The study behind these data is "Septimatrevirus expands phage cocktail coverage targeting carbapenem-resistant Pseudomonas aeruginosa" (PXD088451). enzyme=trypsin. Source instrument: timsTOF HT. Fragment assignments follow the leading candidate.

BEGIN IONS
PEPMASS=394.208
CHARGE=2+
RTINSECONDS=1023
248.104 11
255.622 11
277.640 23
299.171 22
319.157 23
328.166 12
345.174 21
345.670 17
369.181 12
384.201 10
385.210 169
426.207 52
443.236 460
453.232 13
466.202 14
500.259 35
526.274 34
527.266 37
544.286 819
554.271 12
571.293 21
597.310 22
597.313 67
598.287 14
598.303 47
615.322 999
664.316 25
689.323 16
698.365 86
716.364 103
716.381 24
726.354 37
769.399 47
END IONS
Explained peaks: 345.174 is b4 | 369.181 is y3-NH3 | 426.207 is y4-NH3 | 443.236 is y4 | 526.274 is y5-H2O | 527.266 is y5-NH3 | 544.286 is y5 | 597.310 is y6-H2O | 598.287 is y6-NH3 | 615.322 is y6 | 698.365 is y7-H2O | 716.364 is y7
Proposed peptides:
1. ATATGPNR: 99%
Mods: none
Theoretical neutral mass: 786.3984 Da
Matched intensity: 80%
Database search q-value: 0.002
Protein match: Virion protein (A0A6M4B7P5)
Location: 41-48
Order not fixed by the main ion series: G5-R8